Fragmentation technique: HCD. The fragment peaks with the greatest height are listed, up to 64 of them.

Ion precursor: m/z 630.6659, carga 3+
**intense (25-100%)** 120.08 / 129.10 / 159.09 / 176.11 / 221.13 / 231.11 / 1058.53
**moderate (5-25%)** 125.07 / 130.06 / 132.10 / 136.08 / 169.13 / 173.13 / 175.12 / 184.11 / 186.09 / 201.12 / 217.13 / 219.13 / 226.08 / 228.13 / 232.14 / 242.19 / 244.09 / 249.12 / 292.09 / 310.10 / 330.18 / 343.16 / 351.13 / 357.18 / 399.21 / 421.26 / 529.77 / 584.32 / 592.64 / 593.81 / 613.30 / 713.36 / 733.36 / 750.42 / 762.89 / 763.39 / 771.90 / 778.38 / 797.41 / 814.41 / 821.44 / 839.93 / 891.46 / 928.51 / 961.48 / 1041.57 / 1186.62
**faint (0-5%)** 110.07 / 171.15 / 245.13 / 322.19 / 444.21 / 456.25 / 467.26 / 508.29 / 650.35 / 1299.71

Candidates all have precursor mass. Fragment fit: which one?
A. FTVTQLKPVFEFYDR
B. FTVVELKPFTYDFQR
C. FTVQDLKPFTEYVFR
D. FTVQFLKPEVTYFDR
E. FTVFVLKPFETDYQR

Candidate C. Per candidate, the matched b and y ions number 4 for A, 4 for B, 16 for C, 4 for D and 4 for E.

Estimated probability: 99%
Fragment assignments: imm. F at 120.08 | imm. Y at 136.08 | internal-TV-CO at 173.13 | y1+ at 175.12 | internal-TV at 201.12 | internal-PF-CO at 217.13 | a2+ at 221.13 | internal-VQ at 228.13 | b2-H2O+ at 231.11 | internal-LK at 242.19 | internal-QD at 244.09 | internal-PF at 245.13 | b2+ at 249.12 | y2+ at 322.19 | b3-H2O+ at 330.18 | internal-VQD at 343.16 | internal-QDL at 357.18 | y3+ at 421.26 | internal-TVQD at 444.21 | internal-VQDL at 456.25 | y8++ at 529.77 | y4+ at 584.32 | y9++ at 593.81 | y10++ at 650.35 | y5+ at 713.36 | y12-H2O++ at 762.89 | y12-NH3++ at 763.39 | y12++ at 771.90 | y6+ at 814.41 | y13++ at 821.44 | y7+ at 961.48 | y8+ at 1058.53 | y9+ at 1186.62 | y10+ at 1299.71